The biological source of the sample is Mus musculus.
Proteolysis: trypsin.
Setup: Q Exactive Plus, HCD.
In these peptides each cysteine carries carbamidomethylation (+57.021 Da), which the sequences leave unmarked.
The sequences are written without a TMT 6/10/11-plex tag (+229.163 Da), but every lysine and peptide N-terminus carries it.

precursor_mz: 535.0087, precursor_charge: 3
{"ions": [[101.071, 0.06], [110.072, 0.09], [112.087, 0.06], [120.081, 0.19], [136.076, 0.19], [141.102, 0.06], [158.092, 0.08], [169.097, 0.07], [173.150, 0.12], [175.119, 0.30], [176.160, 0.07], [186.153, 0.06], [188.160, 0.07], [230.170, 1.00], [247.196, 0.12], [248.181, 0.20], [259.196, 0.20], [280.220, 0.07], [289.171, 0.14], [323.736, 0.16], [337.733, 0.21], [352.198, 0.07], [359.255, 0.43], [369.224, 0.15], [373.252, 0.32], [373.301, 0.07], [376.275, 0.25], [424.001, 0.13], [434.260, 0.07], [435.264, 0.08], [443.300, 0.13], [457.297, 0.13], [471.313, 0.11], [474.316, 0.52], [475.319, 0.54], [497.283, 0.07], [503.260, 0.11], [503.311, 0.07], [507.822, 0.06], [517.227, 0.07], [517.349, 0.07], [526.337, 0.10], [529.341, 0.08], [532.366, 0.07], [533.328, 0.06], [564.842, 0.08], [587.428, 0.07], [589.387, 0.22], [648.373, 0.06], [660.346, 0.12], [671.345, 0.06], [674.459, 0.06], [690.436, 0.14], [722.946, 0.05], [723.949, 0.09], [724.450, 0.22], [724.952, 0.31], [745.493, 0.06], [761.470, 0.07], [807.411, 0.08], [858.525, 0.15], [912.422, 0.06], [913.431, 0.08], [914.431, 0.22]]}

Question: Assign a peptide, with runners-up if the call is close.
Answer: KSAPATGGVK
Est. probability: 99%

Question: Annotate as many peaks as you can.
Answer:
- cleaved tag, 230.170
- b2²⁺, 337.733
- b3²⁺, 373.252
- y1, 376.275
- b5²⁺, 457.297
- b6²⁺, 507.822
- y3, 532.366
- b8²⁺, 564.842
- b1, 587.428
- y4, 589.387
- b2, 674.459
- y5, 690.436
- b3, 745.493
- y6, 761.470
- y7, 858.525

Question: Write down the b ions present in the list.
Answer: b1, b2, b3, b5, b6 and b8.

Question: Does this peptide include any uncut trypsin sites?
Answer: The count is 1, after K1.

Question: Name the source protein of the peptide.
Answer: Histone H3.1 (H3c1, P68433), residues 28 to 37 (shared; other genes: 5).

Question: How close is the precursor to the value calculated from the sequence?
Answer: Theory gives m/z 535.0097; the error is then -1.9 ppm.